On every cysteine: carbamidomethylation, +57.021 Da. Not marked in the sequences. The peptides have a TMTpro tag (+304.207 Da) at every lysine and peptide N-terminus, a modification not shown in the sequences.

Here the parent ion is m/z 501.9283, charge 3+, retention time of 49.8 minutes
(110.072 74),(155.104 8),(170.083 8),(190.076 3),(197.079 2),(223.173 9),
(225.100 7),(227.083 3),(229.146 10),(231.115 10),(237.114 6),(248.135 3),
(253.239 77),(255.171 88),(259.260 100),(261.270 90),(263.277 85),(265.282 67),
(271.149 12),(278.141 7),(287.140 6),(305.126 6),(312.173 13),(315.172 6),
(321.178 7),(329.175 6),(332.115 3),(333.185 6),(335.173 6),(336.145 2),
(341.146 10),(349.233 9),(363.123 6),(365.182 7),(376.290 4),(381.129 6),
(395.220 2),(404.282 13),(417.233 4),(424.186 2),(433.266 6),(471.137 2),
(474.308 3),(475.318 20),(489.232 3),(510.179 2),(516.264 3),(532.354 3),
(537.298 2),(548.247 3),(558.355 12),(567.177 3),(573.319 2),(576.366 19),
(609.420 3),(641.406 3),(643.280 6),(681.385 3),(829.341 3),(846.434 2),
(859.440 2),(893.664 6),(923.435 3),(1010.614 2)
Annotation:
312.173 y2
643.280 y5
829.341 y7
404.282 b1
475.318 b2
576.366 b3
558.355 b3-H2O
376.290 a1
110.072 imm(H)
Sequences that fit:
1) VATVADTDDHR [0.99]
Calculated mass: 1502.7650 Da
Precursor mass error: -1.3 ppm
Matched intensity: 18%
Backbone bonds with an ion: 6 of 10
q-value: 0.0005
Order taken from the database: A5-D6, T7-D9, H10-R11

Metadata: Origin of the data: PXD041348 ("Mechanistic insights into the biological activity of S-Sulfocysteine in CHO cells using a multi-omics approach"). Taxon: Cricetulus griseus. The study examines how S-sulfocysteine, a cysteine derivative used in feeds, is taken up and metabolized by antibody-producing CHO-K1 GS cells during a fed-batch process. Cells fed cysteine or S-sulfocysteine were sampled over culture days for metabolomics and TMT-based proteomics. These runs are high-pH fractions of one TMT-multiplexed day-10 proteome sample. The enzyme used for digestion was trypsin. The instrument was timsTOF Pro.